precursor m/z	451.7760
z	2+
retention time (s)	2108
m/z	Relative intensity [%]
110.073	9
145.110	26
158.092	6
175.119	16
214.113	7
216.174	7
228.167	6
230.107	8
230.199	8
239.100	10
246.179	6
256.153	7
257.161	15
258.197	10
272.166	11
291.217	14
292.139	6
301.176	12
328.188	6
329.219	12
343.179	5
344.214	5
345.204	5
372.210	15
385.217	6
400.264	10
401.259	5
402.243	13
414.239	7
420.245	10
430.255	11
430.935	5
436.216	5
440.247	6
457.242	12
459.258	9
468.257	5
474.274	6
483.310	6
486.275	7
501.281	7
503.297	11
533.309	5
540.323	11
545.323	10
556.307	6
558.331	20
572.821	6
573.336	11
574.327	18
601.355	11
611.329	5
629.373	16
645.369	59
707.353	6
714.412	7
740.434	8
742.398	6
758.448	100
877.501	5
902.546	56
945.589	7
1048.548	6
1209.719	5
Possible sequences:
* [iTRAQ4plex]-LAATGAVR (0.99)
PTMs: an iTRAQ 4-plex tag on the N-terminus
Chemical formula: C36[13C]3H71N12[15N]O11
Calculated monoisotopic mass: 901.5467 Da
Mass error: -10.2 ppm
Residues the ladder does not order: none
Fragment matches: 145.11 is whole tag, 158.09 is y1-NH3+, 175.12 is y1+, 230.20 is a1+, 257.16 is y2-NH3+, 258.20 is b1+, 385.22 is y4-NH3+, 400.26 is b3+, 402.24 is y4+, 483.31 is b4-H2O+, 486.28 is y5-NH3+, 503.30 is y5+, 540.32 is b5-H2O+, 558.33 is b5+, 574.33 is y6+, 629.37 is b6+, 645.37 is y7+

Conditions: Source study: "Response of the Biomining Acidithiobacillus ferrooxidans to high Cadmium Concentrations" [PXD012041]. Organism(s): Acidithiobacillus ferrooxidans ATCC 53993. The sample: strain: ATCC 53993; material: cells; itraq mix: control (114), adapted to 100 mM CdSO4 (115), 60 min shock in 75 mM CdSO4 (116). Protease used: trypsin. These spectra were measured on TripleTOF 5600.